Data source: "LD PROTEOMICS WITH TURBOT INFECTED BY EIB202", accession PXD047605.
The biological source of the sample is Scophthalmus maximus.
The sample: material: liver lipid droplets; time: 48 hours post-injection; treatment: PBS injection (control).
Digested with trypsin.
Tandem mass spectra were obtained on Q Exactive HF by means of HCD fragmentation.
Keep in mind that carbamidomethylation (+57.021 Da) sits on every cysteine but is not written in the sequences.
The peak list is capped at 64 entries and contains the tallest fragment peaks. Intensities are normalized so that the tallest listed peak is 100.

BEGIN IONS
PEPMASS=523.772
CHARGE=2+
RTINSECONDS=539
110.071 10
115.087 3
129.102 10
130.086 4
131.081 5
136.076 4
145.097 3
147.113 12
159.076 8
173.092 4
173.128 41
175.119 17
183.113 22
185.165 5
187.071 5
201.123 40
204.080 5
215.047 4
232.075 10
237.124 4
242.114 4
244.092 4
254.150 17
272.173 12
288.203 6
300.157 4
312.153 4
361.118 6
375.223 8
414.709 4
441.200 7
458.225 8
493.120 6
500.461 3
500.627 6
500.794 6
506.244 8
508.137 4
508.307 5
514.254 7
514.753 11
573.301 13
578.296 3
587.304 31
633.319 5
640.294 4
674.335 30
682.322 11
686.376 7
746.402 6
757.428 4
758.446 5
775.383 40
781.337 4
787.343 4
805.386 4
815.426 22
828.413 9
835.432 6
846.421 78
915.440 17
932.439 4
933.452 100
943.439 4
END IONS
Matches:
1) ISATSPDVEK - 99%
Monoisotopic mass: 1045.5292 Da
Observed mass: 1045.529 Da
Peak annotations: y9 = 933.45, y8 = 846.42, a2 = 173.13, y7 = 775.38, b2 = 201.12, y5 = 587.30, y6 = 674.34, b2-H2O = 183.11, y9-H2O = 915.44, b3-H2O = 254.15, y1 = 147.11, y1-H2O = 129.10, y8-H2O = 828.41, y9-H2O^2+ = 458.23, int SA = 159.08, y3 = 375.22, int PDVE = 441.20, int SA-CO = 131.08, int AT = 173.09, y8-H2O^2+ = 414.71, y1-NH3 = 130.09, int PDV = 312.15, int AT-CO = 145.10